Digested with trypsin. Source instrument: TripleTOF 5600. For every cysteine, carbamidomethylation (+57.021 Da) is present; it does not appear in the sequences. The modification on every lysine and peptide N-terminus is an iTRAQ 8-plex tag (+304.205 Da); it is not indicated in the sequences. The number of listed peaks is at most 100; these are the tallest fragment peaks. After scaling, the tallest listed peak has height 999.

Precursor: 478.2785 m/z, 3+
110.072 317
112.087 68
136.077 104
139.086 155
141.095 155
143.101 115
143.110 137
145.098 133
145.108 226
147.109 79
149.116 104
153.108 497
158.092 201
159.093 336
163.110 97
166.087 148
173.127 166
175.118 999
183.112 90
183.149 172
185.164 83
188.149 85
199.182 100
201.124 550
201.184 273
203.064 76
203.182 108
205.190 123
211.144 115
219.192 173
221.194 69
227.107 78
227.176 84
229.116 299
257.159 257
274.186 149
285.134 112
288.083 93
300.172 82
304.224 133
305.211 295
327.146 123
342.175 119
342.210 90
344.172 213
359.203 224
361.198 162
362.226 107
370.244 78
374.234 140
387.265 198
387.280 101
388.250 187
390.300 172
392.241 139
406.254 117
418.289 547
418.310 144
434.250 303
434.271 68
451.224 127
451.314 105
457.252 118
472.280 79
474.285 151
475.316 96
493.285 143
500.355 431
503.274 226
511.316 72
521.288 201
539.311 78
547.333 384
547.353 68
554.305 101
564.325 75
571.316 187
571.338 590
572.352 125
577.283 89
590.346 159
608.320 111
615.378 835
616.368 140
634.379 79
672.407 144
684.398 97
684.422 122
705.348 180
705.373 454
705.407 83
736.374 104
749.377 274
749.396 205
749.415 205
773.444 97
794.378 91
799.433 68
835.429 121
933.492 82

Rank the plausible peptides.
LGDDIDLIVR
P(correct): 0.99

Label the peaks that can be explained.
y1	175.118
y5	615.378
b1	418.289
b4	705.373
y4	500.355
cleaved tag	305.211
y2-NH3	257.159
y1-NH3	158.092
y3	387.265
a1	390.300
b3	590.346
y2	274.186
b2	475.316
internal GDD	288.083
b6	933.492
p-H2O³⁺	472.280
y3-NH3	370.244
immonium R-NH3	112.087

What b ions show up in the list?
b1, b2, b3, b4 and b6.

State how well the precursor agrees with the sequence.
Theory gives m/z 478.2819; the error is then -7.2 ppm.

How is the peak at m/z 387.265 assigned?
m/z 387.265 is due to y3, that is, the last 3 residues (IVR), charge 1+.

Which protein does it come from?
Eukaryotic translation initiation factor 3 subunit D (EIF3D, A0ABI8AAD7), residues 365 to 374.